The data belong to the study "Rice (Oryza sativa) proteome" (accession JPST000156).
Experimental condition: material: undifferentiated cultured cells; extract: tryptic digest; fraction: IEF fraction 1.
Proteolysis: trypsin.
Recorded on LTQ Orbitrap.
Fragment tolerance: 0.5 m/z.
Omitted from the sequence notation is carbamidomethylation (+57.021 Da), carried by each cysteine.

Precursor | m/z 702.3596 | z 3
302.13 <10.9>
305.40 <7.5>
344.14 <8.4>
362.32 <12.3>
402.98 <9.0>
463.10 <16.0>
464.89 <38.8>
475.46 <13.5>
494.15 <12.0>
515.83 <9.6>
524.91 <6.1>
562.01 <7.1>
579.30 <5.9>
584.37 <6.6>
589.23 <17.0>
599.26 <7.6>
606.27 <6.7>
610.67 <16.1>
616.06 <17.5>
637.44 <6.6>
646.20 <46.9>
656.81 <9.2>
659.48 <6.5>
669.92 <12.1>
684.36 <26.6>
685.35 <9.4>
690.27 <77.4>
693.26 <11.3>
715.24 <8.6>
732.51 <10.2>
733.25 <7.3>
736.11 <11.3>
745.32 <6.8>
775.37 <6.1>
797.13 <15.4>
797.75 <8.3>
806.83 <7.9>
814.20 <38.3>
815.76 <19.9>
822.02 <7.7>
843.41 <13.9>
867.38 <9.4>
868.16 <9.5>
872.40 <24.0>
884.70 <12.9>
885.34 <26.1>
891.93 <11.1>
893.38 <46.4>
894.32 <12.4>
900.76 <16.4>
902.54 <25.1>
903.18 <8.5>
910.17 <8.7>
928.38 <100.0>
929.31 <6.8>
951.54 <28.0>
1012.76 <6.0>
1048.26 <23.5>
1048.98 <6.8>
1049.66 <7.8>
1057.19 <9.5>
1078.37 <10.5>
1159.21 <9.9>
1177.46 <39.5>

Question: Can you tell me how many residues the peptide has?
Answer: A total of 19 residues.

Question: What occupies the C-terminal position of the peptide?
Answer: It is lysine (K).

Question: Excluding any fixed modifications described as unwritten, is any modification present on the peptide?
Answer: No, none to report.

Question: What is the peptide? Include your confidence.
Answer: DWTNVVVAYEPVWAIGTGK, very high

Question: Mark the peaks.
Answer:
928.38  y9
646.20  y12++
893.38  y17-H2O++
1177.46  b10
464.89  y9++
814.20  b7
951.54  b17++
885.34  b8
902.54  y17++
872.40  b15++
1048.26  b9
815.76  b14++
616.06  b5
589.23  b10++
900.76  b16++
610.67  y11++
362.32  y4
891.93  b16-H2O++
302.13  b2
732.51  y7
515.83  b9-H2O++
867.38  b8-H2O
402.98  b3
715.24  b6
344.14  y4-H2O
806.83  b14-H2O++
599.26  b5-NH3
929.31  y9 13C
745.32  y14++
524.91  b9++